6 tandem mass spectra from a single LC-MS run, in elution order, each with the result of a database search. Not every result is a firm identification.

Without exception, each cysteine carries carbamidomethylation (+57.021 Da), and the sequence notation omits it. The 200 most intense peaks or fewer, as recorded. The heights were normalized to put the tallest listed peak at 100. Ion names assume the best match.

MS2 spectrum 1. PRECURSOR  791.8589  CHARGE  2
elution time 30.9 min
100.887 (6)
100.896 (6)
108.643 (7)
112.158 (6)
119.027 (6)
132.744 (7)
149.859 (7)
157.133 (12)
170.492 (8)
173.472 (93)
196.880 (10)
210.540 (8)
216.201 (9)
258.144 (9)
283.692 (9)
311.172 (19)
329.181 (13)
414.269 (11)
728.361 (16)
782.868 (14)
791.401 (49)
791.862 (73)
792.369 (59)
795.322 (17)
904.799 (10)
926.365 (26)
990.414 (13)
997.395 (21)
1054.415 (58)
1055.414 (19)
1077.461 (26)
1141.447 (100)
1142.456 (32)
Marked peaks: y6 795.32; y7 926.37; y8 997.40; y9 1054.42; y10 1141.45; b4 329.18; y2-H2O 258.14; y9-CH4SO 990.41; b4-H2O 311.17; a2 157.13; y9 isotope 1055.41; y10 isotope 1142.46
What it could be:
  AIGSISGAMNEEM[Oxidation]EK: fairly high
Chemical formula: C63H107N17O26S2
Calculated mass: 1581.7015 Da
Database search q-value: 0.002
Measured neutral mass: 1581.703 Da
Termini: one end was not made by the enzyme
Order taken from the database: A1-S4, N10-K15

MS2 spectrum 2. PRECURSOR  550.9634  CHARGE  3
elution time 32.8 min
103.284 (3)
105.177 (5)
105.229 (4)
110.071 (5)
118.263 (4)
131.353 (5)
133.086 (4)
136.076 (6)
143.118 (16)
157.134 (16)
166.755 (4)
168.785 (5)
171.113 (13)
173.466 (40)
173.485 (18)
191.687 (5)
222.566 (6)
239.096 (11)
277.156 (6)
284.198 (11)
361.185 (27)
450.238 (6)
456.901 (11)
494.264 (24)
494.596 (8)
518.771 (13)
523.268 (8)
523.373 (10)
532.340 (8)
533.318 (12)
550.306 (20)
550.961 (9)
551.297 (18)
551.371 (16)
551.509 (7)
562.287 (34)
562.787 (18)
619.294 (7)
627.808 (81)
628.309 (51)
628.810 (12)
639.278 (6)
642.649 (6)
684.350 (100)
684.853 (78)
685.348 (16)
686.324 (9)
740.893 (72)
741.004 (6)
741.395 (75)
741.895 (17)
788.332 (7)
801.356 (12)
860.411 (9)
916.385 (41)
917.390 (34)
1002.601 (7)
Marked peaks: y3 361.19; y8++ 450.24; y9++ 518.77; y10++ 562.29; y11++ 627.81; y12++ 684.35; y13++ 740.89; y13+++ 494.26; b2 171.11; b3 284.20; y11-NH3++ 619.29; a2 143.12; imm. H 110.07; y13+++ isotope 494.60; y10++ isotope 562.79; y11++ isotope 628.31; y11++ 2nd isotope 628.81; y12++ isotope 684.85; y13++ isotope 741.40; y13++ 2nd isotope 741.90
What it could be:
  AVILMSHLGRPN[Deamidated]GER: fairly high
Chemical formula: C70H119N23O21S
Calculated mass: 1649.8672 Da
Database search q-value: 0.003
Measured neutral mass: 1649.868 Da
Order taken from the database: A1-V2, L8-N12, G13-R15

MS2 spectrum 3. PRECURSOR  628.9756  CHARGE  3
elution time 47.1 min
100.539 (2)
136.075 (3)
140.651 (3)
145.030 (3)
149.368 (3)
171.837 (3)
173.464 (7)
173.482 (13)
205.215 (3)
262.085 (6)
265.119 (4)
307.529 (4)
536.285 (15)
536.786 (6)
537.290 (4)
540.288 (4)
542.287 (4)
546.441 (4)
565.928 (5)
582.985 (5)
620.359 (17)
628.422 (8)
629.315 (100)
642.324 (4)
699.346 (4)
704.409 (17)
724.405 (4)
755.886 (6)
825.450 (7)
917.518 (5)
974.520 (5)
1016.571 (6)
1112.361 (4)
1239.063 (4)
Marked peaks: y4 540.29; y6 724.41; y7 825.45; y13++ 699.35; y14++ 755.89; b2 262.09
What it could be:
  NM[Oxidation]ILDDGGDLTALVHER: fairly high
Chemical formula: C78H129N23O29S
Calculated mass: 1883.9047 Da
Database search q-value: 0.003
Measured neutral mass: 1883.905 Da
Termini: one end was not made by the enzyme
Order taken from the database: N1-M2, D5-L10, A12-L13, V14-R17

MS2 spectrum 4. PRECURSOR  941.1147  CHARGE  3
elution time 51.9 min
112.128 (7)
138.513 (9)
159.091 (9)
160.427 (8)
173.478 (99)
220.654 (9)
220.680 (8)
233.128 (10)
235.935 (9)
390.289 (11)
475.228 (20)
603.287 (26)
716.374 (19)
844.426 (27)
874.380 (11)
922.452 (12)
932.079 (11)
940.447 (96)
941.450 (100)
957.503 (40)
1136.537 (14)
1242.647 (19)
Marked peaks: y4 475.23; y5 603.29; y6 716.37; y7 844.43; y8 957.50; y11 1242.65; b16-H2O++ 874.38
What it could be:
  DFACN[Deamidated]GTIVKDDELGEVIQLQGDQR: fairly high
Chemical formula: C118H189N33O45S
Calculated mass: 2820.3236 Da
Measured neutral mass: 2820.322 Da
Order taken from the database: D1-L14, G15-V17, G22-R25

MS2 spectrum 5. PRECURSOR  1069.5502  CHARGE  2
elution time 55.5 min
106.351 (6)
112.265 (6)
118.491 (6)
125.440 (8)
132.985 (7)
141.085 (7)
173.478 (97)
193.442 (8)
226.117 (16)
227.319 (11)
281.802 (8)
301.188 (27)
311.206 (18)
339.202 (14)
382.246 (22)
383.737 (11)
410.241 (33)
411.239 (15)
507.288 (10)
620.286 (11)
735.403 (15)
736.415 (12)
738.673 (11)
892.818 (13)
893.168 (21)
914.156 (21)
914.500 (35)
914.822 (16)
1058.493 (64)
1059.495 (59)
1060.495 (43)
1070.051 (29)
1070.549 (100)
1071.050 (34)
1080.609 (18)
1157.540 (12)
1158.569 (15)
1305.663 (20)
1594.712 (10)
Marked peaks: y3 301.19; y11 1058.49; b3 226.12; b4 339.20; b5 410.24; b6 507.29; b8 735.40; b11 1080.61; a4 311.21; a5 382.25; y11 isotope 1059.50; y11 2nd isotope 1060.50
What it could be:
  PGAIAPLDVFVPAGNTGMEPGK: fairly high
Chemical formula: C96H152N24O29S
Calculated mass: 2137.0878 Da
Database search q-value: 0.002
Measured neutral mass: 2137.086 Da
Order taken from the database: P1-A3, L7-D8, V9-V11, P12-E19, P20-K22

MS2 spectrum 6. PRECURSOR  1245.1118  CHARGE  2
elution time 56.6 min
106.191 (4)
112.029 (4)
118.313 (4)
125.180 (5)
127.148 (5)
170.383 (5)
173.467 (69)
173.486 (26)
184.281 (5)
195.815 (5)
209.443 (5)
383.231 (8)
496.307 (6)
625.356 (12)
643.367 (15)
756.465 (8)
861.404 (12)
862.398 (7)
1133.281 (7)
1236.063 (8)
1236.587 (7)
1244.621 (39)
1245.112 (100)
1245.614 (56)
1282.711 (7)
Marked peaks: y7 861.40; b6 643.37; b7 756.47; b11 1282.71; b4-H2O 383.23; b5-H2O 496.31; b6-H2O 625.36
What it could be:
  SLVTLEIKPWDDETPMDELEK as its M+1 isotope: low
Measured neutral mass: 2488.209 Da (M+1 peak)

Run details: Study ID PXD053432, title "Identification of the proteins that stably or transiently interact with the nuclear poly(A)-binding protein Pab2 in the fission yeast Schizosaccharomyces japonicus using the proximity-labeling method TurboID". The sample under study is from Schizosaccharomyces japonicus. Conditions of this sample: material: vegetative cells; genotype: Pab2-TurboID fusion; treatment: bait: Pab2-TurboID proximity labeling; extract: streptavidin enrichment of biotinylated proteins. The enzyme used for digestion was trypsin. These are HCD spectra acquired on Orbitrap Fusion.